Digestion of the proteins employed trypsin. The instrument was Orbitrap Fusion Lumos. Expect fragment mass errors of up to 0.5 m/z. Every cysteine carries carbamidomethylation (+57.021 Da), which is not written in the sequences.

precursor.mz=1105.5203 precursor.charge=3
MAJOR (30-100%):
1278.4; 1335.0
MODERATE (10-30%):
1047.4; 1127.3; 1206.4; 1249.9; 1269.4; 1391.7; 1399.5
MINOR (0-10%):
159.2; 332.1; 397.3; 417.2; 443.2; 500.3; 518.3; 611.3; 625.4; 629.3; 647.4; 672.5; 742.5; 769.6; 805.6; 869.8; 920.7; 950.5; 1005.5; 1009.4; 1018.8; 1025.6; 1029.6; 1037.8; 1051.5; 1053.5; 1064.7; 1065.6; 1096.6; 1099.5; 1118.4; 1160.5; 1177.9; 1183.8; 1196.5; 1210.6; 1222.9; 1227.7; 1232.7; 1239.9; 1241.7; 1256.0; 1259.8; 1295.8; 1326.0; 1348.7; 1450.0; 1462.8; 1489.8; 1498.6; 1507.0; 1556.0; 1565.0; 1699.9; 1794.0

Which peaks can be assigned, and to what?
672.5: y5
805.6: y13^2+
920.7: y15^2+ +TE
1018.8: y17^2+ +PV
1047.4: y18^2+ +G
1127.3: y19^2+ +C
1177.9: y20^2+ +T
1206.4: y21^2+ +G
1249.9: y22^2+ +S
1278.4: y23^2+ +G
1335.0: y24^2+ +I
1399.5: y25^2+ +E
1450.0: y26^2+ +T
1565.0: y28^2+ +DD
417.2: b4
518.3: b5 +T
647.4: b6 +E
443.2: y3-NH3
1462.8: y12-H2O
500.3: b5-H2O
629.3: b6-H2O
1029.6: b20-H2O^2+
159.2: a2
1269.4: y23-H2O^2+ or y23-NH3^2+

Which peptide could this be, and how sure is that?
SVDDTEIGSGTCGPVTEELQSAFFDLVERR - 99%

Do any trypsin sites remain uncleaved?
n = 1; after R29.

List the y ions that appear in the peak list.
y5, y13, y15, y17, y18, y19, y20, y21, y22, y23, y24, y25, y26 and y28.

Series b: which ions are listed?
b4, b5 and b6.